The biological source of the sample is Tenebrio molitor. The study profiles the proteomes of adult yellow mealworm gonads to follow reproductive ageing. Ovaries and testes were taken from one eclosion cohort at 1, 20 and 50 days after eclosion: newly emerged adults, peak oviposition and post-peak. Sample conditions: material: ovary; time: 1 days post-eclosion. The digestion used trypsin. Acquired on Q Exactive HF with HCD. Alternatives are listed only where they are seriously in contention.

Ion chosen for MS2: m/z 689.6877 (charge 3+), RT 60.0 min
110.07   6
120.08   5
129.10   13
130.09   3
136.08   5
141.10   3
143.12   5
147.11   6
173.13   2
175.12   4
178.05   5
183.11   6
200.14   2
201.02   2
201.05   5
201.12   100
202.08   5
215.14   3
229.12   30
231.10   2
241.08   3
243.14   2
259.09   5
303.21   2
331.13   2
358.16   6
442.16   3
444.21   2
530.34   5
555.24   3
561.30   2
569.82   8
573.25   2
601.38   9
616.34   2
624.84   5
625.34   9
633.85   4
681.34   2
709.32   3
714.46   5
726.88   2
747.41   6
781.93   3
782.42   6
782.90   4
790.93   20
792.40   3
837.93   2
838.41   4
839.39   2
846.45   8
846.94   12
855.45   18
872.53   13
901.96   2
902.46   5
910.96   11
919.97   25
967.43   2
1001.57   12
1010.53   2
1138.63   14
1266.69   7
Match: DLEESNIQHEGTLANLRK - very high, 99%
Calculated mass: 2066.0392 Da; Error: +1.0 ppm; Bond coverage: 13 of 17; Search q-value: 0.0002; From protein: Myosin heavy chain, muscle (GEV33_005107, A0A8J6HQ90); Neutral mass: 2066.041 Da; Order taken from the database: D1-L2, N6-I7, G11-T12, N15-L16
Assigned peaks:
110.07	H immonium
129.10	y1-H2O
130.09	y1-NH3
147.11	y1
200.14	y3-NH3++
201.12	a2
202.08	SN internal
215.14	TL internal
229.12	b2
231.10	EE-CO internal
241.08	EE-H2O internal
243.14	LE internal
259.09	EE internal
303.21	y2
331.13	ESN internal
358.16	b3
530.34	y4
569.82	y10++
601.38	y5
624.84	y11-H2O++
625.34	y11-NH3++
633.85	y11++
714.46	y6
747.41	y13++
781.93	y14-H2O++
782.42	y14-NH3++
790.93	y14++
846.45	y15-H2O++
846.94	y15-NH3++
855.45	y15++
872.53	y8
910.96	y16-H2O++
919.97	y16++
1001.57	y9
1138.63	y10
1266.69	y11